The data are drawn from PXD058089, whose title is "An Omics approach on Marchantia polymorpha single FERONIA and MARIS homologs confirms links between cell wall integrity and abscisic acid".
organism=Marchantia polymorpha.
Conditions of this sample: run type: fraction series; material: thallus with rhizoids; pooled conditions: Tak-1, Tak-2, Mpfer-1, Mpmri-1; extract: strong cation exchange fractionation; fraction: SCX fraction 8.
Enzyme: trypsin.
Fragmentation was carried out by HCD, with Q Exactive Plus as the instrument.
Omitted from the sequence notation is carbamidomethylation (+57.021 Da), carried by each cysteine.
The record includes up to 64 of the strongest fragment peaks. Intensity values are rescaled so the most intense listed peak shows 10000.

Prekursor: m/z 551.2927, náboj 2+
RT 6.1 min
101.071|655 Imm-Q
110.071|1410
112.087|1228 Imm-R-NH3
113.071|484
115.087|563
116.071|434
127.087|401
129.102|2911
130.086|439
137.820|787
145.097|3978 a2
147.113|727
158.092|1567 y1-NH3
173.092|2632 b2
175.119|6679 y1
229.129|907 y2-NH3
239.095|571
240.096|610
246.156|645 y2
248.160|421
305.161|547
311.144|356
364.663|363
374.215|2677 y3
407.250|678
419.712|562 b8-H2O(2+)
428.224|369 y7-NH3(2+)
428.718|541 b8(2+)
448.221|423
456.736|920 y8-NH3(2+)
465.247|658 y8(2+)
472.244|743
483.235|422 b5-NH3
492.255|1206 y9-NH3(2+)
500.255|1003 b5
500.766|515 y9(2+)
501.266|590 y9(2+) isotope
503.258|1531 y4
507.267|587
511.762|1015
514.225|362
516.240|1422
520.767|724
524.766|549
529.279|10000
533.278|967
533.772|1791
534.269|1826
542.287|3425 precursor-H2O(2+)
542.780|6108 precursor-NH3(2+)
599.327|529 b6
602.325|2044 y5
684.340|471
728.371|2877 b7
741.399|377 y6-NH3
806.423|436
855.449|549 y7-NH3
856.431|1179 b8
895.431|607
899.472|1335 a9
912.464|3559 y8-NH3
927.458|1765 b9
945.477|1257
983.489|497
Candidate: TAGNRVEQAR
Conf.: 0.99
Molecular formula: C43H76N18O16 | Theoretical neutral mass: 1100.5687 Da | Precursor error: +2.0 ppm | Share of listed intensity explained: 60% | Backbone bonds with an ion: 7 of 9 | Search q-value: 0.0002 | Source protein: Uncharacterized protein (AXG93_1712s1150, A0A176VYW6) | Residues: 632-641 | Precursor neutral mass: 1100.571 Da | Order not fixed by the main ion series: G3-R5